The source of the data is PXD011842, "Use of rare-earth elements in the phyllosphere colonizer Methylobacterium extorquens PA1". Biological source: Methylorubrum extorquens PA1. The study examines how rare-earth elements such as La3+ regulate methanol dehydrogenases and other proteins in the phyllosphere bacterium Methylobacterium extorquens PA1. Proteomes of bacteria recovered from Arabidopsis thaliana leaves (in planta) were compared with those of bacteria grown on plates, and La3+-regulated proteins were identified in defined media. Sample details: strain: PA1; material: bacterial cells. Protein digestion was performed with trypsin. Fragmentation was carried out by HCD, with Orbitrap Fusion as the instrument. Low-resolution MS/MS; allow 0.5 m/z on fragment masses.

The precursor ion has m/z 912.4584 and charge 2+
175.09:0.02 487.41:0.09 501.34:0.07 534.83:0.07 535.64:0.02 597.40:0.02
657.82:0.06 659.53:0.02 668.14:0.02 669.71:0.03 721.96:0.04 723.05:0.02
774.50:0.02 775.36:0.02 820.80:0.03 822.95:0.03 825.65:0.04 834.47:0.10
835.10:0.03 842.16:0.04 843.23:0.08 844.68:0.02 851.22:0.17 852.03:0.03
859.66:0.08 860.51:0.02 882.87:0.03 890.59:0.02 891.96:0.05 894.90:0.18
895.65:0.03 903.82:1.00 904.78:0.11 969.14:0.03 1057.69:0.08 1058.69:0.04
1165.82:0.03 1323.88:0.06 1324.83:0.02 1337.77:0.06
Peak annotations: y4 (487.41), b4 (501.34), y6 (659.53), b16^2 (825.65), precursor-H2O^2 (903.82), b11 (1165.82), y13 (1323.88), y13+i (1324.83), b13 (1337.77)
Shortlist:
- NRTEPPAGRGEGDNVVR | probable
Mods: none
Molecular formula: C73H122N28O27
Error: -0.6 ppm
Matched intensity: 48%
Bond coverage: 4 of 16
Organism: Methylorubrum extorquens